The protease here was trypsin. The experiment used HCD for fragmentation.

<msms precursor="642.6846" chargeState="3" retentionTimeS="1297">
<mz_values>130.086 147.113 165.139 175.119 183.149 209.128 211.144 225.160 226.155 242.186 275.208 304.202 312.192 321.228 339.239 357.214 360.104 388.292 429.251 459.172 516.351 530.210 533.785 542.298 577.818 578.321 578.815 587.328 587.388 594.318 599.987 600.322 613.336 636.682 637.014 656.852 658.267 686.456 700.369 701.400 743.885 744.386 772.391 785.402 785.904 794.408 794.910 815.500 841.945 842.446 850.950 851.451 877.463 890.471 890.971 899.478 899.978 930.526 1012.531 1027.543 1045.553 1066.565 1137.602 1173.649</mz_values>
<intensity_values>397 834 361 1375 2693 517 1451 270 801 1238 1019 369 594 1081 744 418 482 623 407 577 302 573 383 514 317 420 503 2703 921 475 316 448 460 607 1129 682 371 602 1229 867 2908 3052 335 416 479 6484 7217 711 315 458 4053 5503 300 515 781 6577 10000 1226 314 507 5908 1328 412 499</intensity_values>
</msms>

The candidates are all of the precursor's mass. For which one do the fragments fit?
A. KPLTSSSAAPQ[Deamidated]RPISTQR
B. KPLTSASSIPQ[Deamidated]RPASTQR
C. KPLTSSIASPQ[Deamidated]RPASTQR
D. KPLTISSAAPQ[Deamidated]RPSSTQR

Answer: A (KPLTSSSAAPQ[Deamidated]RPISTQR). The b and y ions that match come to 14 for A, 9 for B, 10 for C and 8 for D.

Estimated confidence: 98%
Fragment assignments:
- 175.119: y1
- 209.128: b2-NH3
- 226.155: b2
- 312.192: int(PLT)
- 321.228: b3-H2O
- 339.239: b3
- 429.251: y7^2+
- 533.785: y9-NH3^2+
- 542.298: y9^2+
- 577.818: y10^2+
- 578.321: y10^2+ isotope
- 599.987: y17^3+
- 600.322: y17^3+ isotope
- 613.336: b12^2+
- 636.682: precursor-H2O^3+
- 637.014: precursor-NH3^3+
- 656.852: y12^2+
- 700.369: y13^2+
- 701.400: y6
- 743.885: y14^2+
- 744.386: y14^2+ isotope
- 785.402: y15-H2O^2+
- 785.904: y15-H2O^2+ isotope
- 794.408: y15^2+
- 794.910: y15^2+ isotope
- 841.945: y16-H2O^2+
- 842.446: y16-H2O^2+ isotope
- 850.950: y16^2+
- 851.451: y16^2+ isotope
- 890.471: y17-H2O^2+
- 890.971: y17-NH3^2+
- 899.478: y17^2+
- 899.978: y17^2+ isotope
- 1066.565: y9-NH3
- 1137.602: y10-NH3